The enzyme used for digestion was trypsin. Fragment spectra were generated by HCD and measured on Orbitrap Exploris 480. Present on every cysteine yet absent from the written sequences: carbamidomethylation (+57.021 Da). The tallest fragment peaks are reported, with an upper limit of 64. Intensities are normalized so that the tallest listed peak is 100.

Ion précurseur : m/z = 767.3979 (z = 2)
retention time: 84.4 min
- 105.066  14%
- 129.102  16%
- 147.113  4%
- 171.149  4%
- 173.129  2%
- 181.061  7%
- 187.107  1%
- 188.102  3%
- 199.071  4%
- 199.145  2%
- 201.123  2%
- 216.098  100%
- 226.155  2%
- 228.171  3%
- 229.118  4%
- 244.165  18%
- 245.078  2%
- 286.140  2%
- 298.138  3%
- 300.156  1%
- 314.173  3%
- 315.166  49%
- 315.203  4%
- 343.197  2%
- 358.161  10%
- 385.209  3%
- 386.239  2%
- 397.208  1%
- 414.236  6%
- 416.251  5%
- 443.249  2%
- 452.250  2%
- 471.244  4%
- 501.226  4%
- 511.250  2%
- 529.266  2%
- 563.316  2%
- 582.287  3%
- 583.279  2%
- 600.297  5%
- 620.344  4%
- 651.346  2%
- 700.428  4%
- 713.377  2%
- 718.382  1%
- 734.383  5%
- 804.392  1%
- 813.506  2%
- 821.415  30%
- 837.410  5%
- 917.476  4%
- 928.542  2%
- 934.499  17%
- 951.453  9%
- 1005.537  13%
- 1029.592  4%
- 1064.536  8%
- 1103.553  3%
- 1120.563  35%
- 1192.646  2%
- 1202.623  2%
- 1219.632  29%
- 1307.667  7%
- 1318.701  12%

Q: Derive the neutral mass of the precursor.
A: 1532.781 Da, i.e. (m/z − 1.00728) × 2.

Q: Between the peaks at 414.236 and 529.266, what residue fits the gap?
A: The spacing of 115.030 matches aspartate (D), whose residue mass is 115.027.

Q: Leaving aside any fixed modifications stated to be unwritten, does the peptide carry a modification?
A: No.

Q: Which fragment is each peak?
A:
y1-H2O	129.102
y1	147.113
internal VV-CO	171.149
internal IS-CO	173.129
a2	188.102
b2-NH3	199.071
internal VV	199.145
internal IS	201.123
b2	216.098
y2-H2O	226.155
y2	244.165
internal VDA	286.140
b3-NH3	298.138
internal DAI	300.156
internal VVD	314.173
b3	315.166
y3	315.203
internal VVDA	385.209
a4	386.239
b4-NH3	397.208
b4	414.236
y4	416.251
b5-H2O	511.250
b5	529.266
y5	563.316
b6-H2O	582.287
b6	600.297
y6	620.344
y13-NH3(2+)	651.346
b7	713.377
y7	734.383
y8-NH3	804.392
y8	821.415
y9-NH3	917.476
y9	934.499
y10	1005.537
y11	1120.563
y12	1219.632
y13	1318.701

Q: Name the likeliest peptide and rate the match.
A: SQVVDAISNGFTAPK (0.99)
Probable second peptide in the scan: LDEILNGEAQGFTK, 2+, precursor 767.89. Ions: b2 229.118, b3 358.161, y4 452.250, b4 471.244, y8 837.410, y9 951.453, y10 1064.536